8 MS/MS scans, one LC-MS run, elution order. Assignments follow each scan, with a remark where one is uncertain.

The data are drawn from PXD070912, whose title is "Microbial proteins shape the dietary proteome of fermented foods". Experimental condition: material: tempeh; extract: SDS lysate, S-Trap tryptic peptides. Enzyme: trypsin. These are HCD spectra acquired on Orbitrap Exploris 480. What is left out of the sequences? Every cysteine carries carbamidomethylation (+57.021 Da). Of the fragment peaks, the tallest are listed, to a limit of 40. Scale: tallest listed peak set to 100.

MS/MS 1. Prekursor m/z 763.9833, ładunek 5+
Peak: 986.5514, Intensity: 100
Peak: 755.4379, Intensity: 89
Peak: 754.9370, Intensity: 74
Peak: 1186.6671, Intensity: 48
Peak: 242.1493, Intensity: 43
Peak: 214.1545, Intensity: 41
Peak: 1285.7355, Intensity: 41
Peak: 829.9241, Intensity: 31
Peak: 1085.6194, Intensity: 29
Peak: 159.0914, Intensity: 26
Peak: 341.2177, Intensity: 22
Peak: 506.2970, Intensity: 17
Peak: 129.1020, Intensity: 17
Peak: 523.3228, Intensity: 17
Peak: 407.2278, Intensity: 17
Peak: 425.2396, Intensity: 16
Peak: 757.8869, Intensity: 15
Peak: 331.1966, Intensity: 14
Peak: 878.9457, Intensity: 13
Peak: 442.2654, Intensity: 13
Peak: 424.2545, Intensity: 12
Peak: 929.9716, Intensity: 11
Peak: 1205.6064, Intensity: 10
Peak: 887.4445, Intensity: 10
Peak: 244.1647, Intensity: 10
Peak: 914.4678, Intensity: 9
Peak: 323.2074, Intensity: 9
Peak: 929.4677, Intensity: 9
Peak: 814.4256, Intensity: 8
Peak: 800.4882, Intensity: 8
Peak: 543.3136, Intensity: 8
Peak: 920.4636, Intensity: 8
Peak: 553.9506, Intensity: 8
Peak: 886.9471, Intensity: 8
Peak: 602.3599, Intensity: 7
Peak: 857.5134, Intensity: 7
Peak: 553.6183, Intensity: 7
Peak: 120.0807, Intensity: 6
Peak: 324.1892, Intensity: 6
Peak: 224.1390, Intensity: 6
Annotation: 602.3599 [y6], 1205.6064 [y11], 829.9241 [y15^2+], 553.6183 [y15^3+], 886.9471 [y16^2+], 757.8869 [b14^2+], 814.4256 [b15^2+], 878.9457 [b16^2+], 929.4677 [b17^2+], 920.4636 [b17-H2O^2+], 120.0807 [imm. F], 159.0914 [imm. W], 553.9506 [y15^3+ iso1], 887.4445 [y16^2+ iso1], 929.9716 [b17^2+ iso1]
Best candidate: ALKPDNRIESEGGFIETWNPNNKPFQCAGVALSR, toss-up, 60%
Observed mass: 3814.880 Da

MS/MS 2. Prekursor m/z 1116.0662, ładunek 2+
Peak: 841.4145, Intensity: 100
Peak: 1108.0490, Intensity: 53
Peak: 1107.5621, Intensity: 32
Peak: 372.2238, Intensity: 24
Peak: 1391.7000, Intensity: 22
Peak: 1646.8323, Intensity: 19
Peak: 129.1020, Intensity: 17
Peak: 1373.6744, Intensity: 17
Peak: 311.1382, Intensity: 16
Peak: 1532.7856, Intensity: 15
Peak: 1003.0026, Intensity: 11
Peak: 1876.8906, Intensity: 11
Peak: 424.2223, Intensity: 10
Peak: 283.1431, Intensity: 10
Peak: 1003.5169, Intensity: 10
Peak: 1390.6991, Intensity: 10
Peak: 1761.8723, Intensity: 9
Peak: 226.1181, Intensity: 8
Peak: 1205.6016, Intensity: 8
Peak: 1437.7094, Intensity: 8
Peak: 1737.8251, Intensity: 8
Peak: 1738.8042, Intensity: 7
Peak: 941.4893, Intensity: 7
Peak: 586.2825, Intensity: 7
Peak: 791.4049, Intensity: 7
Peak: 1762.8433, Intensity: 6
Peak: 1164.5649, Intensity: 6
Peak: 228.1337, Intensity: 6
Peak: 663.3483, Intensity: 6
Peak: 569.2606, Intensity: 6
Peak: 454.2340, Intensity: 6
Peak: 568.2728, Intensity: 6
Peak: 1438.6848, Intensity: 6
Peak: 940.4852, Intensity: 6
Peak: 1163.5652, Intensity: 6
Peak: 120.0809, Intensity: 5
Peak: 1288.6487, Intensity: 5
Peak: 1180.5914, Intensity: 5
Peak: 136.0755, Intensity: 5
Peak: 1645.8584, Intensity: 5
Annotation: 841.4145 [y7], 940.4852 [y8], 228.1337 [b2], 586.2825 [b5], 1390.6991 [b12], 454.2340 [b4-NH3], 568.2728 [b5-H2O], 569.2606 [b5-NH3], 1373.6744 [b12-NH3], 120.0809 [imm. F], 941.4893 [y8 iso1]
Best candidate: QVKN[+0.9840]N[+0.9840]NPFSFLVPPQESQR, toss-up, 50%
Observed mass: 2230.118 Da

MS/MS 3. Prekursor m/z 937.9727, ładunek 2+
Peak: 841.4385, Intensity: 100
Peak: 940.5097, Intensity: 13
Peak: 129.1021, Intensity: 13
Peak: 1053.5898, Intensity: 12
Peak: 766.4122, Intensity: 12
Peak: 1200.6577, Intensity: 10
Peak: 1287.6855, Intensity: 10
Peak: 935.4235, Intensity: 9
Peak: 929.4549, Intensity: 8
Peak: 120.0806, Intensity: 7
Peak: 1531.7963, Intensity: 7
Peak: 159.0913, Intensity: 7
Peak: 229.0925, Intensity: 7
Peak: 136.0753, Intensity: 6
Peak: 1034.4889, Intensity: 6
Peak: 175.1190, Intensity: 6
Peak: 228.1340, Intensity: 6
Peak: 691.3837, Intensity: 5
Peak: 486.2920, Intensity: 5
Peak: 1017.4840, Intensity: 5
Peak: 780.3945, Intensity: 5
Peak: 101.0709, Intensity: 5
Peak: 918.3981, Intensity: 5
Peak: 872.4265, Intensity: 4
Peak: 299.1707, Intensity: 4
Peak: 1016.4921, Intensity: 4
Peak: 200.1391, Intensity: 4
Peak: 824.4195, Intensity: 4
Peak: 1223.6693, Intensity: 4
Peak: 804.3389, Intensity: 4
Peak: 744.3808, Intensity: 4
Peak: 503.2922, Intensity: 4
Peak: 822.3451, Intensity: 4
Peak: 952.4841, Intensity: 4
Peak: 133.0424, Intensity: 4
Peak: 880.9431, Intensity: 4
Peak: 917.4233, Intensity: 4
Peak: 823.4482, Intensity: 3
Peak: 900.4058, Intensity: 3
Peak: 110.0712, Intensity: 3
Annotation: 175.1190 [y1], 744.3808 [y6], 841.4385 [y7], 940.5097 [y8], 1053.5898 [y9], 1200.6577 [y10], 1287.6855 [y11], 1531.7963 [y13], 766.4122 [y13^2+], 880.9431 [y15^2+], 229.0925 [b2], 822.3451 [b7], 935.4235 [b8], 1034.4889 [b9], 823.4482 [y7-H2O], 824.4195 [y7-NH3], 872.4265 [y15-NH3^2+], 804.3389 [b7-H2O], 917.4233 [b8-H2O], 918.3981 [b8-NH3], 1016.4921 [b9-H2O], 1017.4840 [b9-NH3], 929.4549 [prec-NH3^2+], 101.0709 [imm. Q], 120.0806 [imm. F]
Best candidate: NNN[+0.9840]PFSFLVPPKESQR, very likely, 90% or NN[+0.9840]NPFSFLVPPKESQR, long shot, 10%
Formula: C84H127N23O26; Calculated monoisotopic mass: 1873.9323 Da; Observed mass: 1873.931 Da

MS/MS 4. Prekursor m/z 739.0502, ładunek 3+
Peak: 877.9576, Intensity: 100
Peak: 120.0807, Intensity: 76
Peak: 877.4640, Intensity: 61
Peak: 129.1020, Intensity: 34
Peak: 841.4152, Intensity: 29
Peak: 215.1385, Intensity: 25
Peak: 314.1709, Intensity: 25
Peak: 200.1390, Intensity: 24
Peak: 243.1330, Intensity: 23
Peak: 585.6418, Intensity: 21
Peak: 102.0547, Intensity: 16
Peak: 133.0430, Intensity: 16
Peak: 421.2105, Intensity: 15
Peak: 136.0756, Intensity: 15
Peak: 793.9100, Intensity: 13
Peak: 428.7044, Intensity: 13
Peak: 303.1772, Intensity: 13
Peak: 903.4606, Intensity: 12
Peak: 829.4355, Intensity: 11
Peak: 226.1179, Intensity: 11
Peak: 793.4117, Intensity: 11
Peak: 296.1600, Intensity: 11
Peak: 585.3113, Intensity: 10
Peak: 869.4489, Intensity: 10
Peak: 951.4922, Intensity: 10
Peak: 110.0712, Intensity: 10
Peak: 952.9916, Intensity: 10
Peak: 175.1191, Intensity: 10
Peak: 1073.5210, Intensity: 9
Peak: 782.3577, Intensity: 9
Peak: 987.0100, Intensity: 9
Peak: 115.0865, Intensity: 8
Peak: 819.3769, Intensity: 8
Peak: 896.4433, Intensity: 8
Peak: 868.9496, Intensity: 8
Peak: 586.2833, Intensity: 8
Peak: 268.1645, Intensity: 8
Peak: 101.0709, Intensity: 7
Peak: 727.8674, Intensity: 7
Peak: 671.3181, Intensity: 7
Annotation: 175.1191 [y1], 303.1772 [y2], 793.9100 [y14^2+], 829.4355 [y15^2+], 877.9576 [y16^2+], 951.4922 [y17^2+], 987.0100 [y18^2+], 243.1330 [b2], 314.1709 [b3], 868.9496 [y16-H2O^2+], 869.4489 [y16-NH3^2+], 296.1600 [b3-H2O], 102.0547 [a1], 215.1385 [a2], 226.1179 [internal PAG], 101.0709 [imm. Q], 120.0807 [imm. F]
Best candidate: ELAFPAGSAQDIENLIKN[+0.9840]QR, likely, 70% or ELAFPAGSAQDIEN[+0.9840]LIKNQR, long shot, 10%
Observed mass: 2214.129 Da

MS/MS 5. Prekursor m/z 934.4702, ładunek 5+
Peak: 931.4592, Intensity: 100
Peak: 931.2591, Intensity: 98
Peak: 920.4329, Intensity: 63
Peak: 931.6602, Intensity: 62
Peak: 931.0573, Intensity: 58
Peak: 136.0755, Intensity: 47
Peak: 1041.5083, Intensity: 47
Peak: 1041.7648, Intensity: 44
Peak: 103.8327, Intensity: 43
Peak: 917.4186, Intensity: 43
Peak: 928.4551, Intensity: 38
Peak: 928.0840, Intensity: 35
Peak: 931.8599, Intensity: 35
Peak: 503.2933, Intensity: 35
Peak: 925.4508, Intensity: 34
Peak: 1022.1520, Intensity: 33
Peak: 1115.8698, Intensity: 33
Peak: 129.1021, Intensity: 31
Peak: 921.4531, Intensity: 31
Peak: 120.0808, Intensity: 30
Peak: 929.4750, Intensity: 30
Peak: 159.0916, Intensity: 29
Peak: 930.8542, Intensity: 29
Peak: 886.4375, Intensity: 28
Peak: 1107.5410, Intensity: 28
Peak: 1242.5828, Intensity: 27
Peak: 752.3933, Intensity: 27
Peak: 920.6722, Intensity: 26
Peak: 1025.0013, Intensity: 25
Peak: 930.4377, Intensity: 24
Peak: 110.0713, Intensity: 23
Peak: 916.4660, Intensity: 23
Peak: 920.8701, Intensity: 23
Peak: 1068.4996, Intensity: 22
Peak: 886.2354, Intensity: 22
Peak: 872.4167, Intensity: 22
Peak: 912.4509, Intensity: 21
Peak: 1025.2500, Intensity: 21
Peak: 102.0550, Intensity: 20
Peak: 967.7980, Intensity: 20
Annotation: no assignments
Best candidate: no confident match
Observed mass: 4667.315 Da

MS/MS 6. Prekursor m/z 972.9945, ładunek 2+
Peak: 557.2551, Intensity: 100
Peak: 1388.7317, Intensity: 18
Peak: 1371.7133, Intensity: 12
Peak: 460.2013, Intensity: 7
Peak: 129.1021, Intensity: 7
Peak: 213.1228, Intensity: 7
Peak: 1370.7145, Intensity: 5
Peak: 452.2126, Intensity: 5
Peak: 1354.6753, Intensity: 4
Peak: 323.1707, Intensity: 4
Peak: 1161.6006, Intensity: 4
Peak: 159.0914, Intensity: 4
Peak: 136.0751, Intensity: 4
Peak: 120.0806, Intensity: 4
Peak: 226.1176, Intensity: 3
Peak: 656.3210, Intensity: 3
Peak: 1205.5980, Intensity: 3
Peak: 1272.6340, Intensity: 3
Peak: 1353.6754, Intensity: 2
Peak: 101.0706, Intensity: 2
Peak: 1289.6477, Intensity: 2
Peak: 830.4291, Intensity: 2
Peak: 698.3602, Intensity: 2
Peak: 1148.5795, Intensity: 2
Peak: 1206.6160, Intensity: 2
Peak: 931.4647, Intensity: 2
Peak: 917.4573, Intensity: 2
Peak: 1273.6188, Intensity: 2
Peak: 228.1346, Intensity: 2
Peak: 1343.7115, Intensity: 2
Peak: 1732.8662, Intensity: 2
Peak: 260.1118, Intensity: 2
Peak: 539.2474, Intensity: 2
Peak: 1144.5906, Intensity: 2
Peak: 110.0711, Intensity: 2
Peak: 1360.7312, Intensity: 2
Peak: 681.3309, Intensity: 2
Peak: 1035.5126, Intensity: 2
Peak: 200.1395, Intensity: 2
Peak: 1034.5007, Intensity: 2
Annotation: 460.2013 [y4], 557.2551 [y5], 656.3210 [y6], 228.1346 [b2], 698.3602 [b6], 1289.6477 [b11], 1388.7317 [b12], 539.2474 [y5-H2O], 681.3309 [b6-NH3], 1272.6340 [b11-NH3], 1370.7145 [b12-H2O], 1371.7133 [b12-NH3], 101.0706 [a1], 200.1395 [a2], 1360.7312 [a12], 226.1176 [internal PQ], 323.1707 [internal PPQ], 452.2126 [internal PPQE], 120.0806 [imm. F]
Best candidate: QVKNNNPFSFLVPPQES, very likely, 90%
Formula: C88H133N23O27; Calculated monoisotopic mass: 1943.9741 Da; Observed mass: 1943.974 Da

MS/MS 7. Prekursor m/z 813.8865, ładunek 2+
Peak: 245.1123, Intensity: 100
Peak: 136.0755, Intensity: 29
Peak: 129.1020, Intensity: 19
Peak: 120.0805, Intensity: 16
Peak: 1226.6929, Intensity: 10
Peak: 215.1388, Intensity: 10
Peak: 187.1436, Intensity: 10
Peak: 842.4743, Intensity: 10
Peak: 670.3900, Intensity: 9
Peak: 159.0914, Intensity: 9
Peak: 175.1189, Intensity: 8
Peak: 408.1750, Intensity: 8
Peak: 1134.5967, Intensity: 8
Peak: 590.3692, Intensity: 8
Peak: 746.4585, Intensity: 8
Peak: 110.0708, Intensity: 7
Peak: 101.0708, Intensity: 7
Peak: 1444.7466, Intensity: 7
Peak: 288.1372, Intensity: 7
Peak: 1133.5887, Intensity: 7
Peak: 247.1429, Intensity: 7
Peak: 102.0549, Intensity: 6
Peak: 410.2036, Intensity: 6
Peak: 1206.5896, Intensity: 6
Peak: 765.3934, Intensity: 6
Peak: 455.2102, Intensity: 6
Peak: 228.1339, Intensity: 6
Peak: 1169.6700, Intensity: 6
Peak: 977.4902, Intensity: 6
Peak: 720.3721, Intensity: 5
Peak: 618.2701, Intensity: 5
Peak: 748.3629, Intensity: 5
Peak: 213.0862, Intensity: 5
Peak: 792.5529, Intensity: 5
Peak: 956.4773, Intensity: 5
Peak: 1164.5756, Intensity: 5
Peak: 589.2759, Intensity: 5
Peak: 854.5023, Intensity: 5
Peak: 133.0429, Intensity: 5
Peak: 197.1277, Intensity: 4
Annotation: 245.1123 [y2], 408.1750 [y3], 247.1429 [b2], 410.2036 [b3], 765.3934 [b7], 748.3629 [b7-NH3], 213.0862 [internal PD], 455.2102 [internal PDIE], 618.2701 [internal PDIEY], 102.0549 [imm. E], 120.0805 [imm. F], 136.0755 [imm. Y]
Best candidate: VFYLAGNPDIEYPE, very likely, 90%
Formula: C77H107N15O24; Calculated monoisotopic mass: 1625.7613 Da; Observed mass: 1625.758 Da

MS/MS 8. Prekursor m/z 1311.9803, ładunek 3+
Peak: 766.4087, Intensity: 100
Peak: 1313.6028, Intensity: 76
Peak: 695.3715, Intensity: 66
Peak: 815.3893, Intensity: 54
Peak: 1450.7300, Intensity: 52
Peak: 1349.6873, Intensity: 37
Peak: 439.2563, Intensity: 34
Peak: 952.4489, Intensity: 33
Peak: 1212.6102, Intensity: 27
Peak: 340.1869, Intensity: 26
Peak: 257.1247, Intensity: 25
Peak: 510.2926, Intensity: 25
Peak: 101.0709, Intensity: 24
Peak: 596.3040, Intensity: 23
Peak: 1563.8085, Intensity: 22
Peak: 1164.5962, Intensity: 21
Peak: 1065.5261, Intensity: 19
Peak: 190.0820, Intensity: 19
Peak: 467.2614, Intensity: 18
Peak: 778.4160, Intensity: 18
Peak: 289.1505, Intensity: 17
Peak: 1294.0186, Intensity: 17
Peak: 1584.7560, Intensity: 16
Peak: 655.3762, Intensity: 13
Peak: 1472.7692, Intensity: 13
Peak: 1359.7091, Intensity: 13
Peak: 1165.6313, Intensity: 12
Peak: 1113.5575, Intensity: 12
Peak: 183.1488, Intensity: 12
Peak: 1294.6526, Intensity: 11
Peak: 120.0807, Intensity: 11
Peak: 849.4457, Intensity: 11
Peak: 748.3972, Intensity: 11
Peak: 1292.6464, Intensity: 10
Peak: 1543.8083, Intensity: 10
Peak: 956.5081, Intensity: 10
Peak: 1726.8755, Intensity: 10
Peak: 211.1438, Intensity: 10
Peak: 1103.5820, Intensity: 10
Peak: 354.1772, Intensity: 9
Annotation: 190.0820 [y2], 289.1505 [y3], 815.3893 [y9], 952.4489 [y10], 1065.5261 [y11], 1164.5962 [y12], 1349.6873 [y14], 1450.7300 [y15], 1563.8085 [y16], 1726.8755 [y17], 257.1247 [b3], 354.1772 [b4], 467.2614 [b5], 596.3040 [b6], 695.3715 [b7], 766.4087 [b8], 1113.5575 [b11], 1472.7692 [b14], 1543.8083 [b15], 748.3972 [b8-H2O], 101.0709 [a2], 183.1488 [internal PI-CO], 211.1438 [internal PI], 340.1869 [internal PIE], 439.2563 [internal PIEV], 510.2926 [internal PIEVA], 120.0807 [imm. F]
Best candidate: AGQPIEVAPSYVFLASNQCSSYITGQVLHPN[+0.9840]GGTVVNG via the M+1 peak, likely, 70% or AGQPIEVAPSYVFLASN[+0.9840]QCSSYITGQVLHPN[+0.9840]GGTVVNG, long shot, 15%
Observed mass: 3932.919 Da (M+1 peak)